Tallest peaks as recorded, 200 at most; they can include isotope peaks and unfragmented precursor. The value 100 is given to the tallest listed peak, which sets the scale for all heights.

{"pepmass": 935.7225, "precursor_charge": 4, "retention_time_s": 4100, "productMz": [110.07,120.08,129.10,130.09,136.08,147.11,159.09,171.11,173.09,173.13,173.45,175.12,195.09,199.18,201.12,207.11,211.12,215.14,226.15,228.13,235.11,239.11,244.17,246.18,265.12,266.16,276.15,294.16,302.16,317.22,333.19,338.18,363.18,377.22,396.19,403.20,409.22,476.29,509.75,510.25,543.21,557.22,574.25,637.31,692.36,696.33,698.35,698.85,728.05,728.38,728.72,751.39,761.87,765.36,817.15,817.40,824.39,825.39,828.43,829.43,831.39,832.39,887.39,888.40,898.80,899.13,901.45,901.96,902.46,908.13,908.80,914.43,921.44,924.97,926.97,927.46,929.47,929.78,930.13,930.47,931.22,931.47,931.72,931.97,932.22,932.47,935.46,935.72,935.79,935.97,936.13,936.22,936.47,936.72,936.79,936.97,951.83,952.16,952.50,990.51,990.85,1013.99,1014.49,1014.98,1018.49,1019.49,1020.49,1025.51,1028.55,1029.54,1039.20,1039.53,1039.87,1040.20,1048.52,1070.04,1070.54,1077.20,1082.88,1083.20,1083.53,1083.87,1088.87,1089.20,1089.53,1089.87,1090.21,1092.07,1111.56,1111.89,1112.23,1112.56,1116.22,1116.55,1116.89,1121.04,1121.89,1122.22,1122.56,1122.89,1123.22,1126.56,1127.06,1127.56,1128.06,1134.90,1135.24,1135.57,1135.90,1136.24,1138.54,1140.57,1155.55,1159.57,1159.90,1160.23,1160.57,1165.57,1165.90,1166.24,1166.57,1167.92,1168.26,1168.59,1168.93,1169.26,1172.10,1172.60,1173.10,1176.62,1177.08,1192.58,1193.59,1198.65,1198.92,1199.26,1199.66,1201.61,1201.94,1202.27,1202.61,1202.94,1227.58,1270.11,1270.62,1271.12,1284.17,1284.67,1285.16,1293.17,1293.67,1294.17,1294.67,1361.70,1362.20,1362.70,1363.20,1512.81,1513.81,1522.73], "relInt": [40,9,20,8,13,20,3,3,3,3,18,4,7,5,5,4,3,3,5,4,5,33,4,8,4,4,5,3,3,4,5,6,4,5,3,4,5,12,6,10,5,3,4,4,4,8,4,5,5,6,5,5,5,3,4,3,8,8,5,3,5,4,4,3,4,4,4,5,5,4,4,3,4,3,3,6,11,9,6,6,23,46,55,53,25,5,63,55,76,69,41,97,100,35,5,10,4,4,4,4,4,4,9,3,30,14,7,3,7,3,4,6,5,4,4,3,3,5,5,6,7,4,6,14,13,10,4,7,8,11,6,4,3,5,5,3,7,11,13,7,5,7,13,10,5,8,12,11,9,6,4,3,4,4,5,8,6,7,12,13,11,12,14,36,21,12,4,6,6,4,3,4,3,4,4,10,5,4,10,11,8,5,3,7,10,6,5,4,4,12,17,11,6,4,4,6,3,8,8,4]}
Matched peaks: 147.11 y1 +K | 246.18 y2 +V | 377.22 y3 +M | 476.29 y4 +V | 692.36 y6 +TD | 921.44 y8 +ND | 1018.49 y9 +P | 509.75 y9^2 | 1155.55 y10 +H | 728.05 y19^3 | 951.83 y25^3 | 1039.20 y27^3 +FD | 1134.90 y30^3 +ASE | 1167.92 y31^3 +V | 901.45 y32^4 +T | 239.11 b2 +HT | 338.18 b3 +V | 409.22 b4 +A | 887.39 b8 | 1070.04 b19^2 | 751.39 b20^3 +I | 1293.17 b23^2 +VYA | 1361.70 b24^2 +H | 908.13 b24^3 | 1088.87 b29^3 | 1121.89 b30^3 +V | 1165.57 b31^3 +M | 129.10 y1-18 | 130.09 y1-17 | 1140.57 y20-17^2 | 1284.17 b23-18^2 | 211.12 a2 | 931.22 parent-18^4 | 931.47 parent-17^4 | 935.72 parent^4 | 171.11 int(VA) | 173.13 int(TV-28) | 201.12 int(TV) | 207.11 int(YA-28) | 235.11 int(YA) | 543.21 int(PNDTD) | 110.07 imm. H | 120.08 imm. F | 136.08 imm. Y | 728.38 y19^3 M+1 | 728.72 y19^3 M+2 | 931.72 parent-17^4 M+1 | 931.97 parent-17^4 M+2 | 932.22 parent-17^4 M+3 | 935.97 parent^4 M+1 | 936.22 parent^4 M+2 | 936.47 parent^4 M+3 | 952.16 y25^3 M+1 | 952.50 y25^3 M+2 | 1019.49 y9 M+1 | 1020.49 y9 M+2 | 1039.53 y27^3 M+1 | 1039.87 y27^3 M+2 | 1040.20 y27^3 M+3 | 1070.54 b19^2 M+1 | 1089.20 b29^3 M+1 | 1089.53 b29^3 M+2 | 1089.87 b29^3 M+3 | 1122.22 b30^3 M+1 | 1122.56 b30^3 M+2 | 1122.89 b30^3 M+3 | 1135.24 y30^3 M+1 | 1135.57 y30^3 M+2 | 1135.90 y30^3 M+3 | 1165.90 b31^3 M+1 | 1166.24 b31^3 M+2 | 1166.57 b31^3 M+3 | 1168.26 y31^3 M+1 | 1168.59 y31^3 M+2 | 1168.93 y31^3 M+3 | 1284.67 b23-18^2 M+1 | 1285.16 b23-18^2 M+2 | 1293.67 b23^2 M+1 | 1294.17 b23^2 M+2 | 1294.67 b23^2 M+3 | 1362.20 b24^2 M+1 | 1362.70 b24^2 M+2 | 1363.20 b24^2 M+3
Top hit: HTVASEFDVSKLEDLPRVDIVYAHPNDTDVMVK
Confidence: secure, 99%
PTMs: none
Chemical formula: C165H259N43O54S
Theoretical neutral mass: 3738.8563 Da
Mass error: +1.2 ppm
Share of listed intensity explained: 59%
Organism: Sulfurospirillum multivorans
Neutral mass: 3738.861 Da
Stretches of unproven order: S5-E6, F7-D8, V9-D14, L15-D19, V21-A23, N26-D27, T28-D29

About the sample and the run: Organisms in this study: Sulfurospirillum multivorans and Sulfurospirillum cavolei NBRC 109482. Sample conditions: material: cells; extract: crude extract, short SDS gel cleanup. Proteins were proteolysed with trypsin. Fragmentation: HCD; instrument: Orbitrap Fusion.